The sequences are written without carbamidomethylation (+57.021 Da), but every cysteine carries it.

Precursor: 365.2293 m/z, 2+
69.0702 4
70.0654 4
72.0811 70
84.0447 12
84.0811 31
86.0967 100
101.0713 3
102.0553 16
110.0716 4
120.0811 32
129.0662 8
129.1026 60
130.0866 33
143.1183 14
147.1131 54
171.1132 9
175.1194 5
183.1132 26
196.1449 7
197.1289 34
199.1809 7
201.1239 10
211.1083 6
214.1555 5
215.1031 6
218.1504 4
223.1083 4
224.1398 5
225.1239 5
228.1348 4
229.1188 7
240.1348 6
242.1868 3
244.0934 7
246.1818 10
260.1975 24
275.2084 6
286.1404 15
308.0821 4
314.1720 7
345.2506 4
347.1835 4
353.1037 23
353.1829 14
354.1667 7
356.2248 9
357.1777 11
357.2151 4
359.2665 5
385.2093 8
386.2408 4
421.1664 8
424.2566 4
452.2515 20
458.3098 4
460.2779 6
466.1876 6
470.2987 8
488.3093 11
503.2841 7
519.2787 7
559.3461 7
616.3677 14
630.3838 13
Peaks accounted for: 147.11: y1, 260.20: y2, 488.31: y4, 559.35: y5, 616.37: y6, 171.11: b2, 357.18: b4, 129.10: y1-H2O, 130.09: y1-NH3, 242.19: y2-H2O, 470.30: y4-H2O, 224.14: b3-H2O, 452.25: b5-H2O, 143.12: a2, 214.16: a3, 356.22: prec-H2O++, 244.09: int. GAN(deam), 84.08: imm K-NH3, 86.10: imm L/I
Match: LGAN(deam)LLK (prob. 99%)
PTMs: deamidation on N4
Elemental formula: C33H60N8O10
Intensity explained: 48%
Bonds covered: 6 of 6
Neutral mass: 728.444 Da

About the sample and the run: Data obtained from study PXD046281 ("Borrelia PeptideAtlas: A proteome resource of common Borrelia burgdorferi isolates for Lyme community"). Sample source (organism): Borreliella burgdorferi. Experimental condition: run type: fraction series; strain: B31-5A4; extract: total proteome, high pH reversed-phase fractionation; fraction: fraction 11.